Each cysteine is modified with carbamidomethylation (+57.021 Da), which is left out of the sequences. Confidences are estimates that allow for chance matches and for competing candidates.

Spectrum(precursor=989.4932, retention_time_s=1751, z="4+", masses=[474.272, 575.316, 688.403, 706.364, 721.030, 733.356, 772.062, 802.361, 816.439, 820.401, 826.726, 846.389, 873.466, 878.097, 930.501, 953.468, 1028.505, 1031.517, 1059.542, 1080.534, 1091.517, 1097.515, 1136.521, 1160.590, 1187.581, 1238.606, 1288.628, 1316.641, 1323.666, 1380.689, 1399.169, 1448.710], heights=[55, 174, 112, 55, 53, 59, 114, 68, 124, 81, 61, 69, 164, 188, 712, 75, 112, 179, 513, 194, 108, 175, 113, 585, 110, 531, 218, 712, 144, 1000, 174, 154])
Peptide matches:
  LDMSEFMERHTVSKLIGSPPGYVGYTEGGQLTEAVR | 90%
Modifications: none
Theoretical neutral mass: 3953.9292 Da
Error: +3.7 ppm
Cleavages seen: 12 of 35
Observed mass: 3953.944 Da
Order not fixed by the main ion series: L1-K14, L15-S18, P19-Y22, G29-Q30, E33-R36
Annotated peaks: y(4) 474.27 | y(5) 575.32 | y(6) 688.40 | y(8) 873.47 | y(9) 930.50 | y(10) 1059.54 | y(11) 1160.59 | y(12) 1323.67 | y(13) 1380.69 | b(14)(2+) 846.39 | b(18)(2+) 1031.52 | b(22)(2+) 1238.61 | b(24)(2+) 1316.64 | b(24)(3+) 878.10 | b(26)(2+) 1448.71

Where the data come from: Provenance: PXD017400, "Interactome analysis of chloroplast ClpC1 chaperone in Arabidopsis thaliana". The sample is from Arabidopsis thaliana. The sample: material: rosette leaf, StrepTactin affinity eluate. The sample was digested using trypsin. MS instrument: Q Exactive.